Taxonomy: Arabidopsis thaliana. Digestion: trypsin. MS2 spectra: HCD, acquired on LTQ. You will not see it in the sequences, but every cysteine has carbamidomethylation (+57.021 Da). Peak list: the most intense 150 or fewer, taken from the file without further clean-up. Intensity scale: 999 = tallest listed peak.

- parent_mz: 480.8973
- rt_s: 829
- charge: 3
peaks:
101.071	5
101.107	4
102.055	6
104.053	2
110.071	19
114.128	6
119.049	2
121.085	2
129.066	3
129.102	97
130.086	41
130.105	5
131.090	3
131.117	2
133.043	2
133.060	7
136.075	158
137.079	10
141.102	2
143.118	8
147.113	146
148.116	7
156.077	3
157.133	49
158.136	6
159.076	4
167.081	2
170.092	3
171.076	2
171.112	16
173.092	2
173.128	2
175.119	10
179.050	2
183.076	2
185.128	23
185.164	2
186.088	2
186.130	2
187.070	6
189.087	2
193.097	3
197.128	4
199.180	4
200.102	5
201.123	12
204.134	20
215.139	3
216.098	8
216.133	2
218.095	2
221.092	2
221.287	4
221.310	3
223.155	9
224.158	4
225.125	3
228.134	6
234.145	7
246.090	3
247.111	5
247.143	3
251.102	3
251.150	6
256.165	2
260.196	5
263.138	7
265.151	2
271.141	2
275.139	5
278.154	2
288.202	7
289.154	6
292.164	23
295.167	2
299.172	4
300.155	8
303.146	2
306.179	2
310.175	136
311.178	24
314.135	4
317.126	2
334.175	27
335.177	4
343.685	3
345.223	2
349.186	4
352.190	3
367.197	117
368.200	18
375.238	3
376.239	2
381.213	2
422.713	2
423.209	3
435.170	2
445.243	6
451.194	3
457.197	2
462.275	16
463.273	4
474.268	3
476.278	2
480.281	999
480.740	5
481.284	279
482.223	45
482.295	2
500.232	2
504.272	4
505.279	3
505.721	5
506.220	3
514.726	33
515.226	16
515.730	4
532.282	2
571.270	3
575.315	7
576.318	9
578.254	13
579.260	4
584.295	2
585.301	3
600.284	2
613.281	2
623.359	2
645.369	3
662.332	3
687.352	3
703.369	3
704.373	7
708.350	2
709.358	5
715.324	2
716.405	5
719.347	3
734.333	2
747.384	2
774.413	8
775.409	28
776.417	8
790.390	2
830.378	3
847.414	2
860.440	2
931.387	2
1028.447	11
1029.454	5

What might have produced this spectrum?
* IADIPTDHPSCSK [0.99]

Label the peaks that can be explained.
101.107 Imm-K, 110.071 Imm-H, 129.102 y1-H2O, 130.086 y1-NH3, 130.105 y1-H2O 13C, 131.090 y1-NH3 13C, 133.043 Imm-C(cam), 147.113 y1, 148.116 y1 13C, 157.133 a2, 158.136 a2 13C, 185.128 b2, 186.130 b2 13C, 216.133 y2-H2O, 234.145 y2, 300.155 b3, 314.135 int(PTD), 423.209 b8-H2O++, 451.194 int(PTDH), 457.197 y8-H2O++, 505.721 y9-H2O++, 506.220 y9-H2O++ 13C, 514.726 y9++, 515.226 y9++ 13C, 515.730 y9++ 13C2, 571.270 y10++, 578.254 y5, 579.260 y5 13C, 708.350 b7-H2O, 715.324 y6, 931.387 y8, 1028.447 y9, 1029.454 y9 13C